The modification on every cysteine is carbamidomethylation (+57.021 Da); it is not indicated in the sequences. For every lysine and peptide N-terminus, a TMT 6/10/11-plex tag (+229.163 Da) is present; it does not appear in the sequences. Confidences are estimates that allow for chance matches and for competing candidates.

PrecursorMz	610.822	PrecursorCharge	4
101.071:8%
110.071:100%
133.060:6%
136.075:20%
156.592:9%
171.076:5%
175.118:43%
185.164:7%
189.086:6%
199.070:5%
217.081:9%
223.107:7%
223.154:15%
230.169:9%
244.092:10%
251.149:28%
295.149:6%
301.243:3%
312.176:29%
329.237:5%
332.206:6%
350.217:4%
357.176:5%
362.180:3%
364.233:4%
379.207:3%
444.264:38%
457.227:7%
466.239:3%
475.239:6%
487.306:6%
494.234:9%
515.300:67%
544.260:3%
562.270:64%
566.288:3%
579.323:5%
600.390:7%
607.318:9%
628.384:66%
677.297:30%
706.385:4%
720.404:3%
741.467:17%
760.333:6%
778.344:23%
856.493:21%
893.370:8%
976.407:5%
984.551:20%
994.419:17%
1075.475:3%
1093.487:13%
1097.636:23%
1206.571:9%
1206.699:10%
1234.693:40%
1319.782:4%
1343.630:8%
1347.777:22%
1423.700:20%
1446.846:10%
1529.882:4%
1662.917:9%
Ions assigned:
Imm-Q	101.071
Imm-H	110.071
Imm-Y	136.075
y2++	156.592
y1+	175.118
int(TD-CO)	189.086
int(TD-H2O)	199.070
int(TD)	217.081
int(LH-CO)	223.154
tag ion	230.169
int(DQ)	244.092
int(LH)	251.149
y2-NH3+	295.149
a1+	301.243
y2+	312.176
b1+	329.237
int(HLV)	350.217
int(LDQ)	357.176
int(LHL)	364.233
int(QLH)	379.207
b2+	444.264
y3-H2O+	457.227
y3+	475.239
a3+	487.306
int(DQLH)	494.234
b3+	515.300
y4-H2O+	544.260
y4+	562.270
a4+	600.390
b4+	628.384
y5+	677.297
b5+	741.467
y6-H2O+	760.333
y6+	778.344
b6+	856.493
y7+	893.370
y8-H2O+	976.407
b7+	984.551
y8+	994.419
y9-H2O+	1075.475
y9+	1093.487
b8+	1097.636
y10+	1206.571
a9+	1206.699
b9+	1234.693
a10+	1319.782
y11+	1343.630
b10+	1347.777
b11+	1446.846
b12-H2O+	1529.882
b13+	1662.917
Candidate: VDALLDQLHLVTDTDSYHR
Assignment confidence: 99%
Other contenders: -
Mods: only the fixed ones; Explained intensity: 92%; Bonds covered: 18 of 18; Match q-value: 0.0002; Precursor neutral mass: 2439.259 Da; Stretches of unproven order: none

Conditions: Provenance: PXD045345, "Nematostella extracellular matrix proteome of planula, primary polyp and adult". The sample material stems from Nematostella vectensis. Experimental condition: material: decellularized mesoglea (extracellular matrix). Proteolysis: trypsin. Acquisition instrument: Q Exactive.